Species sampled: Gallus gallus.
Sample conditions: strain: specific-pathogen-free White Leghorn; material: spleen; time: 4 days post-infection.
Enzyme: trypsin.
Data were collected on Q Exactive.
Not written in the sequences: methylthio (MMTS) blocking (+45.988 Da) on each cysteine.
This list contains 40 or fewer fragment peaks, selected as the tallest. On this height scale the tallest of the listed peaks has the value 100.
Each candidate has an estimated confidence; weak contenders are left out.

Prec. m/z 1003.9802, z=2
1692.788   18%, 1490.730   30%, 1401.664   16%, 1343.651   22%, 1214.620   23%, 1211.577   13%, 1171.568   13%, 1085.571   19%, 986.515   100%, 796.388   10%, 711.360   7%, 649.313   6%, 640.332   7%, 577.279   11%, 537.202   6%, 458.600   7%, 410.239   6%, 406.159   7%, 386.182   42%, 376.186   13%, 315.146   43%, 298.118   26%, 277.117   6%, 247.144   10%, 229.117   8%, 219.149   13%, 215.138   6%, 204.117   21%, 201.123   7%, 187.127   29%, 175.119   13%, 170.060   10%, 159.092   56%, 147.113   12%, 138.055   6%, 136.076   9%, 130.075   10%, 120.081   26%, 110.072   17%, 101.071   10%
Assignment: WQAMFEEVPAQLTEAEK
Estimated probability: 0.99
Mods: none
Theoretical neutral mass: 2005.9455 Da
Precursor error: +0.2 ppm
Intensity explained: 69%
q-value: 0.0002
Ion assignments: 986.515 y9, 159.092 imm(W), 315.146 b2, 386.182 b3, 1490.730 y13, 120.081 imm(F), 298.118 b2-NH3, 1214.620 y11, 1343.651 y12, 1085.571 y10, 1692.788 y15, 147.113 y1, 577.279 y5, 101.071 imm(Q), 229.117 EV internal, 406.159 FEE internal, 640.332 PAQLTE internal, 201.123 EV-CO internal, 277.117 FE internal, 537.202 MFEE internal, 410.239 PAQL internal, 215.138 LT internal